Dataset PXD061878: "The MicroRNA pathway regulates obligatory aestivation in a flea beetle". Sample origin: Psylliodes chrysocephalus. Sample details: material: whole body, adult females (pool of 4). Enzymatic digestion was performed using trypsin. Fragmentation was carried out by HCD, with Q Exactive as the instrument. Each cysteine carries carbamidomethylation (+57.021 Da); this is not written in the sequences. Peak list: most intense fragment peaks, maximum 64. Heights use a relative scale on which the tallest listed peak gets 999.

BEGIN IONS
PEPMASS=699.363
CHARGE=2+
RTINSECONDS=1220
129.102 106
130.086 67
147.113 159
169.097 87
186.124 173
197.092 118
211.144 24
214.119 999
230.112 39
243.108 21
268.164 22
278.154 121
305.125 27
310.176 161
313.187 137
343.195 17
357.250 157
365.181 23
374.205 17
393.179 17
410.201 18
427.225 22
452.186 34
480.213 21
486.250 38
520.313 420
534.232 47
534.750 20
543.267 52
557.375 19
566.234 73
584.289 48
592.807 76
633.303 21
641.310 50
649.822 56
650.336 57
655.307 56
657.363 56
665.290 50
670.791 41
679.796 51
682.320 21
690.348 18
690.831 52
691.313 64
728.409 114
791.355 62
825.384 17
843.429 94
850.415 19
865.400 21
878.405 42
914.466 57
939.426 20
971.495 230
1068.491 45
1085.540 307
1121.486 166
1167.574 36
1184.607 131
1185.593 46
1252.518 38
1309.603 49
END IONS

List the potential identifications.
#1 VNVNGADAHPLYK, probability 99%

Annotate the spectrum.
y1 at 147.113, y2 at 310.176, y4 at 520.313, y6 at 728.409, y7 at 843.429, y8 at 914.466, y9 at 971.495, y9^2 at 486.250, y10 at 1085.540, y10^2 at 543.267, y11 at 1184.607, y11^2 at 592.807, y12^2 at 649.822, b2 at 214.119, b3 at 313.187, b4 at 427.225, b9 at 878.405, y1-H2O at 129.102, y1-NH3 at 130.086, y11-NH3 at 1167.574, y11-NH3^2 at 584.289, y12-NH3^2 at 641.310, b2-NH3 at 197.092, b4-NH3 at 410.201, a2 at 186.124, a9 at 850.415, int PL at 211.144, int NGA at 243.108, int PLY at 374.205
Likely interfering peptide: RFDDSAVQSDMK (2+, m/z 699.82): y2 at 278.154, y3 at 393.179, y4 at 480.213, b4 at 534.232, b10 at 1121.486, b11 at 1252.518